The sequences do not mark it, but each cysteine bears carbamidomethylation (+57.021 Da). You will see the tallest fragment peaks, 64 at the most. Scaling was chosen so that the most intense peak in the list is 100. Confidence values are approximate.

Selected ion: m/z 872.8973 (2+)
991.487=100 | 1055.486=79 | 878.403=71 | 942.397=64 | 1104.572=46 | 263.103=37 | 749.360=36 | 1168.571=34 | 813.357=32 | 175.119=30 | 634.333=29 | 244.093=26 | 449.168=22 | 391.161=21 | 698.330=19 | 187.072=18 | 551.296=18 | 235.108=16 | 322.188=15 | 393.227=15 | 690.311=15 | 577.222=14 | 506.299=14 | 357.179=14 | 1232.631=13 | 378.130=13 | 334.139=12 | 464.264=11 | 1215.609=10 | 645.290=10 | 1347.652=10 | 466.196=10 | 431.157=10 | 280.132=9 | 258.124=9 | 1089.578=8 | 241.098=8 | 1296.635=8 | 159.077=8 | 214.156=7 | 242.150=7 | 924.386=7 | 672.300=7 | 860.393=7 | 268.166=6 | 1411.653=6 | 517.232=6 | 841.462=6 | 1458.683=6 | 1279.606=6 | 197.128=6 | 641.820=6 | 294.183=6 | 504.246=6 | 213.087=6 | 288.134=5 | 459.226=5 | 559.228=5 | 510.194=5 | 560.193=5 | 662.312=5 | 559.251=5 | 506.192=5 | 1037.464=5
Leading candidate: ADFDQLLEDM[Oxidation]SAAFR
Posterior probability: 0.99
PTMs: oxidation on M10
Chemical formula: C75H113N19O27S
Calculated mass: 1743.7774 Da
Explained intensity: 85%
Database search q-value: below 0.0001
Protein: H(+)-transporting two-sector ATPase (100037424, A1E9B3)
Protein positions: 599-613
Taxon: Bombyx mori
Residues whose order the peaks leave open: A1-D2
Explained peaks:
991.487=100 <y9-CH4SO> | 1055.486=79 <y9> | 878.403=71 <y8-CH4SO> | 942.397=64 <y8> | 1104.572=46 <y10-CH4SO> | 263.103=37 <internal DF> | 749.360=36 <y7-CH4SO> | 1168.571=34 <y10> | 813.357=32 <y7> | 175.119=30 <y1> | 634.333=29 <y6-CH4SO> | 244.093=26 <internal DQ> | 449.168=22 <b4> | 391.161=21 <internal FDQ> | 698.330=19 <y6> | 187.072=18 <b2> | 551.296=18 <y5> | 235.108=16 <internal DF-CO> | 322.188=15 <y2> | 393.227=15 <y3> | 690.311=15 <b6> | 577.222=14 <b5> | 506.299=14 <?> | 357.179=14 <internal DQL> | 1232.631=13 <y11-CH4SO> | 378.130=13 <internal DFD> | 334.139=12 <b3> | 464.264=11 <y4> | 1215.609=10 <?> | 645.290=10 <?> | 1347.652=10 <y12-CH4SO> | 466.196=10 <?> | 431.157=10 <b4-H2O> | 280.132=9 <?> | 258.124=9 <?> | 1089.578=8 <?> | 241.098=8 <?> | 1296.635=8 <y11> | 159.077=8 <a2> | 214.156=7 <internal QL-CO> | 242.150=7 <internal QL> | 924.386=7 <y8-H2O> | 672.300=7 <b6-H2O> | 860.393=7 <?> | 268.166=6 <?> | 1411.653=6 <y12> | 517.232=6 <?> | 841.462=6 <?> | 1458.683=6 <?> | 1279.606=6 <y11-NH3> | 197.128=6 <?> | 641.820=6 <?> | 294.183=6 <?> | 504.246=6 <internal FDQL> | 213.087=6 <?> | 288.134=5 <?> | 459.226=5 <?> | 559.228=5 <?> | 510.194=5 <?> | 560.193=5 <?> | 662.312=5 <a6> | 559.251=5 <?> | 506.192=5 <internal DFDQ> | 1037.464=5 <y9-H2O>

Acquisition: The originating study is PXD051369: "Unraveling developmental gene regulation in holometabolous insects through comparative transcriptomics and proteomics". Organism: Bombyx mori. The sample: material: whole animal; time: pupa, day 3 post-pupation; stage: pupa. Digestion enzyme: trypsin. The instrument in this experiment was Orbitrap Exploris 480; ions were fragmented by HCD.